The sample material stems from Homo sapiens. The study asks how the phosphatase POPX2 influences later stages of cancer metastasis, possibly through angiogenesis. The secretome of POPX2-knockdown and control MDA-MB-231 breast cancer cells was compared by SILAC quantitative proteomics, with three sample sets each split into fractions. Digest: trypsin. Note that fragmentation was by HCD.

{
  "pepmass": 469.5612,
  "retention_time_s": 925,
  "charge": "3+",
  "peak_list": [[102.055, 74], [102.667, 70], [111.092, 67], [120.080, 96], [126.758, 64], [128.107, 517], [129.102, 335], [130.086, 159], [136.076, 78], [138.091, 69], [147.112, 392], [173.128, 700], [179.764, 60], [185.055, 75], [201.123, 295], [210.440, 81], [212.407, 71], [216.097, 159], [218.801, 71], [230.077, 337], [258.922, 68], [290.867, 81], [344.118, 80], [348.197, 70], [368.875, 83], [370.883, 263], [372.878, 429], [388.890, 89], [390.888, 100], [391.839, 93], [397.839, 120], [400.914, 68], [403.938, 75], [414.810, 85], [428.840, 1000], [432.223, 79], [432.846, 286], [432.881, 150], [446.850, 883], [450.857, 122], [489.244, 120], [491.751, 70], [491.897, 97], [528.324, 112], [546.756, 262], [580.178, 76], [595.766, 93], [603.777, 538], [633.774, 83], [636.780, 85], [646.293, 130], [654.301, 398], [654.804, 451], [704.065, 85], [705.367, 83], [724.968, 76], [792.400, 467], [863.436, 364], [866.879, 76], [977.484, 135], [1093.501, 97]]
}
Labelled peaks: y1 at 147.112, y5 at 705.367, y6 at 792.400, y7 at 863.436, y7 2+ at 432.223, y8 at 977.484, y8 2+ at 489.244, y9 2+ at 546.756, y10 2+ at 603.777, y11 2+ at 654.301, b2 at 201.123, y1-H2O at 129.102, y1-NH3 at 130.086, a2 at 173.128, int. NDN at 344.118, E immonium at 102.055, y11 2+ isotope at 654.804
Interpretation: VTNDNASC[Carbamidomethyl]RLEK
Assignment confidence: near certain, 99%
Modified residues: carbamidomethylation on C8
Molecular formula: C55H95N19O22S
Theoretical neutral mass: 1405.6620 Da
Mass error: -0.1 ppm
Bonds covered: 8 of 11
Measured neutral mass: 1405.662 Da
Residues whose order the peaks leave open: C8-E11